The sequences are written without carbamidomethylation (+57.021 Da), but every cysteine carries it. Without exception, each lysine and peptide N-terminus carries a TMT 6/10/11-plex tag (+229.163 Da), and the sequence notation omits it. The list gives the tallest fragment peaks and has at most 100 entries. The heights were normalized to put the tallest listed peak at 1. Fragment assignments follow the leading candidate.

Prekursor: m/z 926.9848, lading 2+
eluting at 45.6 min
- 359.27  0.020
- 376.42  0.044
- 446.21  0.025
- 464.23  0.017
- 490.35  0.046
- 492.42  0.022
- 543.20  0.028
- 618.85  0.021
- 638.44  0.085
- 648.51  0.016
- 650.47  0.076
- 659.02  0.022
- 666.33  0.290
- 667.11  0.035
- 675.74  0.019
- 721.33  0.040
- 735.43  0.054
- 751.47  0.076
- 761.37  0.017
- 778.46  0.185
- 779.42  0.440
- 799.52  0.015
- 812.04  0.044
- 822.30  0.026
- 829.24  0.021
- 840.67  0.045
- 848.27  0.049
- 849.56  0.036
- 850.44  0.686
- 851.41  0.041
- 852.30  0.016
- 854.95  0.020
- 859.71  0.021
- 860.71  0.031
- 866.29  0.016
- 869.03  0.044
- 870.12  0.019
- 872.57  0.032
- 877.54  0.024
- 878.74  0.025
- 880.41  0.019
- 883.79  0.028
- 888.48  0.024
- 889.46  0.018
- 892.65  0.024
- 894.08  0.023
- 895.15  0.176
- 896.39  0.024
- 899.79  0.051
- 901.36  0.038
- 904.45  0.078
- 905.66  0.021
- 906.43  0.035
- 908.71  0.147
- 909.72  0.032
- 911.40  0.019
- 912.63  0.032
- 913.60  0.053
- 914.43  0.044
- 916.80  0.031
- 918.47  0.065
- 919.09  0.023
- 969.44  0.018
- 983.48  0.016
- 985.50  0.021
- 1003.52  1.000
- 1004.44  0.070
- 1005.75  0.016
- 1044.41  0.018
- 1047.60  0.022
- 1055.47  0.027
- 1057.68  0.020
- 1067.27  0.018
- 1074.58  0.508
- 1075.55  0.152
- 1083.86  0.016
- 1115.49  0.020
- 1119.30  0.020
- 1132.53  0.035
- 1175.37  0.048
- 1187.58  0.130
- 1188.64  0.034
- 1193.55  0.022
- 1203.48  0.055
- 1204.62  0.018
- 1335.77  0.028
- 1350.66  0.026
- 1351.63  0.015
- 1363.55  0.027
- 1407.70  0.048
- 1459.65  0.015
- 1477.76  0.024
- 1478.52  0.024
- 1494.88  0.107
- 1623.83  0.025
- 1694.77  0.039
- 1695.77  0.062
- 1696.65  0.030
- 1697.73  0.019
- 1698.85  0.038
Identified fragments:
  376.42 y1+
  446.21 b2+
  490.35 y2+
  638.44 a4+
  650.47 y3+
  666.33 b4+
  721.33 y4+
  751.47 a5+
  778.46 y5+
  779.42 b5+
  850.44 b6+
  851.41 b6+ isotope
  888.48 y6-H2O+
  906.43 y6+
  985.50 y7-H2O+
  1003.52 y7+
  1004.44 y7+ isotope
  1047.60 a8+
  1074.58 y8+
  1115.49 b9-NH3+
  1132.53 b9+
  1187.58 y9+
  1188.64 y9+ isotope
  1203.48 b10+
  1204.62 b10+ isotope
  1350.66 y10+
  1351.63 y10+ isotope
  1363.55 b11+
  1407.70 y11+
  1459.65 b12-H2O+
  1494.88 y12+
Best match: ESGYIAPQGACNK (prob. 0.99)
Modifications: only the fixed ones | Precursor error: -0.2 ppm | Explained intensity: 64% | Protein: Protein Shroom3 (SHROOM3, Q8TF72) | Position in protein: 498-510 | Organism: Homo sapiens | Observed mass: 1851.955 Da | Order taken from the database: none

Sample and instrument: The sample comes from Homo sapiens. The sample: fraction: 18. The sample was digested using trypsin. Instrument and fragmentation method: Orbitrap Fusion Lumos, CID. Expect fragment mass errors of up to 0.5 m/z.